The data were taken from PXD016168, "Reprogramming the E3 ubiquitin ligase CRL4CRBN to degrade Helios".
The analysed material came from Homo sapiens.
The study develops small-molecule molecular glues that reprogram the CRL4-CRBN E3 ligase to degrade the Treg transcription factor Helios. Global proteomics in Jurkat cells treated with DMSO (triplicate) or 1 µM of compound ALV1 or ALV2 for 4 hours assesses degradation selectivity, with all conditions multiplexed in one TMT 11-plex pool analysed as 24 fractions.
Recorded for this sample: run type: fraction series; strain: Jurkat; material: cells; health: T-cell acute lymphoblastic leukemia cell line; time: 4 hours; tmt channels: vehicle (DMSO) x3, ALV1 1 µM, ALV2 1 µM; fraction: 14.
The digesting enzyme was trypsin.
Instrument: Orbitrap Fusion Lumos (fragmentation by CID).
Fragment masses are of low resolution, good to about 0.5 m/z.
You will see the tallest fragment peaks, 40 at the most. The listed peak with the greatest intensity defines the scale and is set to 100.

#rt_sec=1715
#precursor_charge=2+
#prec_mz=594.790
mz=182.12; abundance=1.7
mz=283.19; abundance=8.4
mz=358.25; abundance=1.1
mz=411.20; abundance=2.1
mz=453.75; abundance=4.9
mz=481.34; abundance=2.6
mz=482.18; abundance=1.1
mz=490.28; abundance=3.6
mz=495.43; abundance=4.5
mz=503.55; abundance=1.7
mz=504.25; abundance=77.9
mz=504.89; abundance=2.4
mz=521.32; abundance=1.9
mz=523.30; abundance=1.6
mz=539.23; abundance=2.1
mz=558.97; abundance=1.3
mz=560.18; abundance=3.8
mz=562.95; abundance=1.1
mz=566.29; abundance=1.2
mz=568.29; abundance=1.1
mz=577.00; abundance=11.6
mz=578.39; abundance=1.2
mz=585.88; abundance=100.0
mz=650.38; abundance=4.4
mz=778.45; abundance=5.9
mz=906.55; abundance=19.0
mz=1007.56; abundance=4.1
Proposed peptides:
  (tmt)-QYEQQTY [firm]
Chemical formula: C50[13C]4H78N11[15N]O18
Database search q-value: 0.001
From protein: Eukaryotic translation initiation factor 3 subunit L (EIF3L, Q9Y262)
Location: 39-45
Organism: Homo sapiens
Identified fragments: 182.12: y_1, 283.19: y_2, 411.20: y_3, 539.23: y_4, 358.25: b_1, 650.38: b_3, 778.45: b_4, 906.55: b_5, 1007.56: b_6, 504.25: b_2-NH3, 585.88: parent-H2O^2